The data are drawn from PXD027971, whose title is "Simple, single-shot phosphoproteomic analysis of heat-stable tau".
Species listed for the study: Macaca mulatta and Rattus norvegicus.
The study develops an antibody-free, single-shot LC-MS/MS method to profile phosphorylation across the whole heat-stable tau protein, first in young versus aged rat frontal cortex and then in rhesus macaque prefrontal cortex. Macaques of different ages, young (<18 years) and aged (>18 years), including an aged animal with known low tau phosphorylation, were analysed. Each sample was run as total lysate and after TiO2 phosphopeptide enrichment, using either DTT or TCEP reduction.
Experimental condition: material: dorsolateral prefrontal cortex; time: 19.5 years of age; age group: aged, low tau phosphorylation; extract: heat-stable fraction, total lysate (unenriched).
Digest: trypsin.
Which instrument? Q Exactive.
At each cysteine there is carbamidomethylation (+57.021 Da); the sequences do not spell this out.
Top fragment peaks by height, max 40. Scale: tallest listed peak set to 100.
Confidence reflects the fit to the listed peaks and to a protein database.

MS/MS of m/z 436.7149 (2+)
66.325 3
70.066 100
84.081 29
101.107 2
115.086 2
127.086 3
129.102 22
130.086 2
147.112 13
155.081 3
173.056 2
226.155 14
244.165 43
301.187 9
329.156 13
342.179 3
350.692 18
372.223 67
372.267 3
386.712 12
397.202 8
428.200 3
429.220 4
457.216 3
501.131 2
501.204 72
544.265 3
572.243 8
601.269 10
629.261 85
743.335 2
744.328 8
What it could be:
1) GDRGDAGPK	firm, 99%
Mods: none | Molecular formula: C34H57N13O14 | Mass error: +0.5 ppm | Bond coverage: 6 of 8
Peaks accounted for:
  70.07 imm P
  84.08 imm K-NH3
  101.11 imm K
  127.09 internal GP-CO
  129.10 y1-H2O
  130.09 y1-NH3
  147.11 y1
  155.08 internal GP
  173.06 b2
  226.16 y2-H2O
  244.17 y2
  301.19 y3
  329.16 b3
  342.18 y7-NH3^2
  350.69 y7^2
  372.22 y4
  428.20 parent-NH3^2
  501.20 b5
  572.24 b6
  601.27 a7
  629.26 b7